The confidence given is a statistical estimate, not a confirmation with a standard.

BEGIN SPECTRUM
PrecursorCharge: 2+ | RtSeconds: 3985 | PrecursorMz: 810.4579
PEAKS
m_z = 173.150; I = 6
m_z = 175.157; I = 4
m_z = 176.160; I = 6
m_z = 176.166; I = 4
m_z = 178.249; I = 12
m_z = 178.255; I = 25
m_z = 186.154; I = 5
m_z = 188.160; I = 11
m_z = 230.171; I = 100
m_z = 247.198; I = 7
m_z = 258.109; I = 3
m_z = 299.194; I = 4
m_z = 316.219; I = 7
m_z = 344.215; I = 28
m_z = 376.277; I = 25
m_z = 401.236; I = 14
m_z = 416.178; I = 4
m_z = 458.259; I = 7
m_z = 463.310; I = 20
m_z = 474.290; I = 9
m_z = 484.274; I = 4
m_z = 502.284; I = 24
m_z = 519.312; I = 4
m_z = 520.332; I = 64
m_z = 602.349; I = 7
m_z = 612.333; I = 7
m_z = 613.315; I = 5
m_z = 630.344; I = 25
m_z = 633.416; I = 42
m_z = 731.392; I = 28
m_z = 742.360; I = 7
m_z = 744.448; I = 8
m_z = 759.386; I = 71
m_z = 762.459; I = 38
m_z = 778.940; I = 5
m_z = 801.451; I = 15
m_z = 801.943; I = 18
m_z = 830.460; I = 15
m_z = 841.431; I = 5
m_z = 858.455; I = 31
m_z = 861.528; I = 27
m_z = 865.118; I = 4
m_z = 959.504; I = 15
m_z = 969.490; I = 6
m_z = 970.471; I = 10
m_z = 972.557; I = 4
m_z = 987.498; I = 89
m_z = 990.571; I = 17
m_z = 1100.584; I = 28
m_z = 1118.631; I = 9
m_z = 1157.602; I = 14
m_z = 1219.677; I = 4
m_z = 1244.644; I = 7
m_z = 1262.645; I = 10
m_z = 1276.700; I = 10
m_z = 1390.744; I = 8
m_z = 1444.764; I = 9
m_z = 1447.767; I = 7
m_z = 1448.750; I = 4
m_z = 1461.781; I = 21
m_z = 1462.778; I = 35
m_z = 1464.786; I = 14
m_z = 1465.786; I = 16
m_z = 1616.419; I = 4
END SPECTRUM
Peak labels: 376.28 y1 | 463.31 y2 | 520.33 y3 | 633.42 y4 | 762.46 y5 | 861.53 y6 | 990.57 y7 | 1118.63 y8 | 1219.68 y9 | 1276.70 y10 | 344.22 b1 | 401.24 b2 | 502.28 b3 | 630.34 b4 | 759.39 b5 | 858.46 b6 | 987.50 b7 | 1100.58 b8 | 1157.60 b9 | 1244.64 b10 | 744.45 y5-H2O | 972.56 y7-H2O | 484.27 b3-H2O | 612.33 b4-H2O | 613.32 b4-NH3 | 742.36 b5-NH3 | 841.43 b6-NH3 | 969.49 b7-H2O | 970.47 b7-NH3 | 316.22 a1 | 474.29 a3 | 602.35 a4 | 731.39 a5 | 830.46 a6 | 959.50 a7 | 801.45 p-H2O++ | 801.94 p-NH3++ | 258.11 internal QE | 416.18 internal GTQE | 230.17 whole tag
Candidates, best first: {"(+229.16)-NGTQEVEIGSK(+229.16)": "confident"}
Mods: a TMT 6/10/11-plex tag on the N-terminus and a TMT 6/10/11-plex tag on K11
Chemical formula: C63[13C]8H120N16[15N]2O24
Theoretical neutral mass: 1618.8932 Da
Mass error: +5.0 ppm
Explained intensity: 79%
Backbone bonds with an ion: 10 of 10
From protein: Methyl-accepting chemotaxis sensory transducer with Cache sensor (Dhaf_0079, B8FY43)
Location: 480-490
Precursor neutral mass: 1618.901 Da
Residues the ladder does not order: none

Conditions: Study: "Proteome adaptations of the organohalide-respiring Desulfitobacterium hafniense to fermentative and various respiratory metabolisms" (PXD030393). Taxonomy: Desulfitobacterium hafniense DCB-2. Digestion enzyme: trypsin. Note that the data were acquired on Orbitrap Fusion Lumos with HCD fragmentation.